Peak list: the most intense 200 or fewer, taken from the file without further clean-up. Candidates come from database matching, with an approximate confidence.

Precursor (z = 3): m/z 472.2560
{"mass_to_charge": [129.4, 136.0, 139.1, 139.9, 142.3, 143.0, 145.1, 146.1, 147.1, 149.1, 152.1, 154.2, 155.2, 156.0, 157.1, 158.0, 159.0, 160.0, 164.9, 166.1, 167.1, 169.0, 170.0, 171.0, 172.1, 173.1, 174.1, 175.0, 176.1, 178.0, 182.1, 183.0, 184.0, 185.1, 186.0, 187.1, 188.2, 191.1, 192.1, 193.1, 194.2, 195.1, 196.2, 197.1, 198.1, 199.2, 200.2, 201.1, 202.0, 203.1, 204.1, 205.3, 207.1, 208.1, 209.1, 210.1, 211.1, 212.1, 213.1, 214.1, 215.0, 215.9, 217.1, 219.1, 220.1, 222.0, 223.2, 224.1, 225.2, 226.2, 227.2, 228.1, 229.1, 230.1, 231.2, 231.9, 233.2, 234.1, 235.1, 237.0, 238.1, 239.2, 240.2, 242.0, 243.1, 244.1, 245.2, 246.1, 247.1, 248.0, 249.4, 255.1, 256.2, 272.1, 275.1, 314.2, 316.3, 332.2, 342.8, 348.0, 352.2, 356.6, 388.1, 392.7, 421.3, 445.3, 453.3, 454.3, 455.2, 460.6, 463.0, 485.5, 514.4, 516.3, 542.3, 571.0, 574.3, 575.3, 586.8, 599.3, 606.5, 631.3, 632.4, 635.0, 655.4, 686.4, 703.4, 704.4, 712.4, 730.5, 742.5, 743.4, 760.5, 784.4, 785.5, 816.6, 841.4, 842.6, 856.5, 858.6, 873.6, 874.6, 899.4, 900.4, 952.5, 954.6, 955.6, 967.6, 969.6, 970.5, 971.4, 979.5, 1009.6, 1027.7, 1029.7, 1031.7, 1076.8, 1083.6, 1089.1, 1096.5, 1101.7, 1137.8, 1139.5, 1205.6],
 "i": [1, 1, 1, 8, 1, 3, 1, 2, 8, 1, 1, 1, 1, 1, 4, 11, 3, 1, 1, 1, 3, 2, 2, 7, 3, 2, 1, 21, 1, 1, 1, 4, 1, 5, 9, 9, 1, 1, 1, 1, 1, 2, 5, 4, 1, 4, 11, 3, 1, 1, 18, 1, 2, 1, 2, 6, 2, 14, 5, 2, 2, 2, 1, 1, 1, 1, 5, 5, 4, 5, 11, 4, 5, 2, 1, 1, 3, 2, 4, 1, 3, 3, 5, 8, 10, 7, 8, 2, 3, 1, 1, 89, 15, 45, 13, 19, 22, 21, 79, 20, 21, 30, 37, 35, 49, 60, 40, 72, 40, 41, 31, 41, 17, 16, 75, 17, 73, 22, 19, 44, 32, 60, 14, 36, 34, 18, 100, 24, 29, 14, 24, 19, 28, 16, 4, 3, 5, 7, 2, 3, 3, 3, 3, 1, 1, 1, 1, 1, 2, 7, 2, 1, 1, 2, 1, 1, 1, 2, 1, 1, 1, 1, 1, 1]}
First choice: NKLEGLEDALQK(+57.02)
Estimated confidence: 0.55
Runners-up: NKLE(+57.02)GLEDALQK (prob. 0.05); something else (prob. 0.40)
Too few site-determining ions to place the modification firmly.
Measured neutral mass: 1413.746 Da
Fragment matches, taking the likeliest candidate:
- y1-18, 186.0
- y1-17, 187.1
- y1, 204.1
- y3^2+, 223.2
- b2-17, 226.2
- b2 or b4^2+, 243.1
- b5^2+, 272.1
- y2-18, 314.2
- y5^2+, 316.3
- y2, 332.2
- b7^2+, 392.7
- y3, 445.3
- b4 or b9^2+, 485.5
- a5, 514.4
- y4, 516.3
- b5 or b10^2+, 542.3
- y10^2+, 586.8
- b11^2+, 606.5
- y5, 631.3
- y5 13C, 632.4
- b6, 655.4
- y6, 760.5
- b7, 784.4
- b7 13C, 785.5
- y7, 873.6
- b8, 899.4
- b8 13C, 900.4
- b9, 970.5
- b9 13C, 971.4

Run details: The sample under study is from Populus tremula x Populus alba. Conditions of this sample: strain: INRA 717-1B4; material: leaf; extract: chitin bead affinity pull-down, SDS-PAGE gel slice in-gel tryptic digest. The digest was prepared with trypsin. Acquisition was done on LTQ Orbitrap Velos. Fragment tolerance: 0.5 m/z.